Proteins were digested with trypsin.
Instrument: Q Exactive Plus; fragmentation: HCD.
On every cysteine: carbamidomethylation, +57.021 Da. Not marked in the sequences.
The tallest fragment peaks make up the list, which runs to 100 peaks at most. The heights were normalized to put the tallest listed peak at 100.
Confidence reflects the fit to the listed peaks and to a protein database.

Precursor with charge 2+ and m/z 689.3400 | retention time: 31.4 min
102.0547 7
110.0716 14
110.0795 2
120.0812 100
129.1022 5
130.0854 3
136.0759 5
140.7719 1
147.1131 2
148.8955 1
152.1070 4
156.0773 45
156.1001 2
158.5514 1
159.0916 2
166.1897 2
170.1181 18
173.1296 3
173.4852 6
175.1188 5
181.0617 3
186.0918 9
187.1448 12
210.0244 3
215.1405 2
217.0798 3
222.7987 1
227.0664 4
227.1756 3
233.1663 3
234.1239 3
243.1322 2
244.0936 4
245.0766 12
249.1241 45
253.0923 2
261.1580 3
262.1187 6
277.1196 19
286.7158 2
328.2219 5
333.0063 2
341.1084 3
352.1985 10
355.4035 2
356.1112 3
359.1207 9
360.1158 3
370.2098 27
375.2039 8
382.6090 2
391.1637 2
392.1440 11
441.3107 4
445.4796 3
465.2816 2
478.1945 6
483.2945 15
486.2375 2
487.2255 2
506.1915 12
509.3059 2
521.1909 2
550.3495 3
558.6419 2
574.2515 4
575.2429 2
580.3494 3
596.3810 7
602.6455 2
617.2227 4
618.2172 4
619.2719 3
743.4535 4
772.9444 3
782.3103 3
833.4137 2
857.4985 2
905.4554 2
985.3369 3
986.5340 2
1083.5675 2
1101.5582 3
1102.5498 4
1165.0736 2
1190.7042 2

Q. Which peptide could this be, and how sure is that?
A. FEDENFILK[+86.0368]H (highly likely, 90%)

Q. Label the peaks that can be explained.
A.
120.0812 → imm(F)
156.0773 → y1
249.1241 → a2
370.2098 → y2
277.1196 → b2
483.2945 → y3
110.0716 → imm(H)
245.0766 → int. ED
506.1915 → int. DENF
392.1440 → b3
352.1985 → y2-H2O
359.1207 → int. DEN
375.2039 → int. NFI
596.3810 → y4
102.0547 → imm(E)
262.1187 → int. NF
328.2219 → int. LK[+86.0368]
743.4535 → y5
227.0664 → int. ED-H2O
441.3107 → int. ILK[+86.0368]
617.2227 → b5-H2O
244.0936 → int. EN
234.1239 → int. NF-CO
782.3103 → b6
1101.5582 → y8
227.1756 → int. IL
341.1084 → int. DEN-H2O
465.2816 → y3-H2O
857.4985 → y6
521.1909 → b4
1083.5675 → y8-H2O
986.5340 → y7
391.1637 → int. ENF

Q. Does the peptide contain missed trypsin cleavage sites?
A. Zero missed sites.